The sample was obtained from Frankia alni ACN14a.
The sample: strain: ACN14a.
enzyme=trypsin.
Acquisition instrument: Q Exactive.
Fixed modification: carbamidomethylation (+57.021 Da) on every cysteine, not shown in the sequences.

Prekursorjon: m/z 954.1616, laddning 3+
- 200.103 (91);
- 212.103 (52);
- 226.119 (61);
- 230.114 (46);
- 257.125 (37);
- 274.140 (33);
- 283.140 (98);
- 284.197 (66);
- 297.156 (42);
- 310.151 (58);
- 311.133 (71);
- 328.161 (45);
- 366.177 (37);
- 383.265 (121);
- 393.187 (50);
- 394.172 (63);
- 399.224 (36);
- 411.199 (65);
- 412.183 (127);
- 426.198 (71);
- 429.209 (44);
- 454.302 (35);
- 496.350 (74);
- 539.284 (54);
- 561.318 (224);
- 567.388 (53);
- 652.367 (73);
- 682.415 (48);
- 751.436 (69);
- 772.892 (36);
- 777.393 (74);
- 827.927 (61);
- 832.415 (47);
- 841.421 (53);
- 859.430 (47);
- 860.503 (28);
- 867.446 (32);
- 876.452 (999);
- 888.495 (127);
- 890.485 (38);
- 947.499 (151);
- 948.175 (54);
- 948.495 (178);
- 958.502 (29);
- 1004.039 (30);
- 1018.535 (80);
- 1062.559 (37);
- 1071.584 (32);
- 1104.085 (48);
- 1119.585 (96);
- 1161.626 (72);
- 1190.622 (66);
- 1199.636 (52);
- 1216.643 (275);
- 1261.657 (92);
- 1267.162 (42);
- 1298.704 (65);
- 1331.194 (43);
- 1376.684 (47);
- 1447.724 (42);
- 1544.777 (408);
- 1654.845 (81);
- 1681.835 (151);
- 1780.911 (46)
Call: QAGATPQAELLVHPADAATAGITDGVMVR
Match confidence: confident
Theoretical neutral mass: 2859.4549 Da | Precursor mass error: +2.8 ppm | Share of listed intensity explained: 58% | Cleavages seen: 19 of 28 | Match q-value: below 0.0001 | Source protein: Dehydrogenase (FRAAL0440, Q0RTI3) | Taxon: Frankia alni | Neutral mass: 2859.463 Da | Stretches of unproven order: Q1-A2, P6-Q7, A8-E9, T23-D24, G25-R29
Peaks accounted for:
561.318 y5
777.393 y7
890.485 y8
947.499 y9
1018.535 y10
1119.585 y11
1190.622 y12
1261.657 y13
1376.684 y14
1447.724 y15
1544.777 y16
772.892 y16++
1681.835 y17
841.421 y17++
1780.911 y18
1004.039 y20++
1104.085 y22++
1216.643 y24++
1267.162 y25++
1331.194 y27++
200.103 b2
257.125 b3
328.161 b4
429.209 b5
832.415 y17-H2O++
310.151 b4-H2O
311.133 b4-NH3
411.199 b5-H2O
412.183 b5-NH3
1062.559 b11-H2O
1161.626 b12-H2O
212.103 int. GAT-H2O
226.119 int. PQ
230.114 int. GAT
297.156 int. PQA
426.198 int. PQAE
539.284 int. PQAEL
652.367 int. PQAELL
948.495 y9 iso1